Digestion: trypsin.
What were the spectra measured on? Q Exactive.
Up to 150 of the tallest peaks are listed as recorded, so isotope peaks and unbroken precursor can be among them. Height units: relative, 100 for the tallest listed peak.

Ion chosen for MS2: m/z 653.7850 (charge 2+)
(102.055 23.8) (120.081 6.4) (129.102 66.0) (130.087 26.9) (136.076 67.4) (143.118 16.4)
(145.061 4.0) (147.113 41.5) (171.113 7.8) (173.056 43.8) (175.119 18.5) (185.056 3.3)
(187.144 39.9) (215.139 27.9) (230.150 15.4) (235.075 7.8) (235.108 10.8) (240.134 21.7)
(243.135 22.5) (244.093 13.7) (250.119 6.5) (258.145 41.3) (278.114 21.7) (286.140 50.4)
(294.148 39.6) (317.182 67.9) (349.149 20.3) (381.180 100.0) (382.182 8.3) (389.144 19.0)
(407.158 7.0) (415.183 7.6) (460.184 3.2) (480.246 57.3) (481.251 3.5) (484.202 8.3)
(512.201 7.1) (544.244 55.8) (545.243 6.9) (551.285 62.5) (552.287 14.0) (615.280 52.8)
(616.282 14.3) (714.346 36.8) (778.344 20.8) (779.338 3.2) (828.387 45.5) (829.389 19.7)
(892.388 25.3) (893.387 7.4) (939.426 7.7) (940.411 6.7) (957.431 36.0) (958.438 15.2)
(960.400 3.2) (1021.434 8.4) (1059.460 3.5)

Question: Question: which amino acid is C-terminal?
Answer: Lysine, written K.

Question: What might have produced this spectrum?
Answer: {"N[Deamidated]GLENYAYSM[Oxidation]K": "98%"}

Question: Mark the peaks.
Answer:
102.055: immonium E
129.102: y_1-18
130.087: y_1-17
136.076: immonium Y
143.118: int GL-28
145.061: a_2
147.113: y_1
171.113: int GL
173.056: b_2
215.139: int LE-28
230.150: y_2-64
235.075: int SM[Oxidation]
235.108: int YA
243.135: int LE
244.093: int EN
250.119: int NY-28
258.145: a_3
278.114: int NY
286.140: b_3
294.148: y_2
317.182: y_3-64
349.149: int NYA
381.180: y_3
382.182: y_3 13C
389.144: int ENY-18
407.158: int ENY
415.183: b_4
480.246: y_4-64
481.251: y_4-64 13C
512.201: b_5-17
544.244: y_4
545.243: y_4 13C
551.285: y_5-64
552.287: y_5-64 13C
615.280: y_5
616.282: y_5 13C
714.346: y_6-64
778.344: y_6
828.387: y_7-64
829.389: y_7-64 13C
892.388: y_7
893.387: y_7 13C
957.431: y_8-64
958.438: y_8-64 13C
1021.434: y_8

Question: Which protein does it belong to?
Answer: Heat shock 70 kDa protein (LMXM_28_2770, E9B099), residues 543 to 553; it is shared, with other genes numbering 1.

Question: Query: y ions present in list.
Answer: y1, y2, y3, y4, y5, y6, y7 and y8.

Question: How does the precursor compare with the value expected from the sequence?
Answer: theoretical_mz=653.7846; error=+0.6 ppm.

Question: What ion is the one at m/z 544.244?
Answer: The peak at m/z 544.244 comes from y_4, that is, the last 4 residues (YSMK), charge 1+.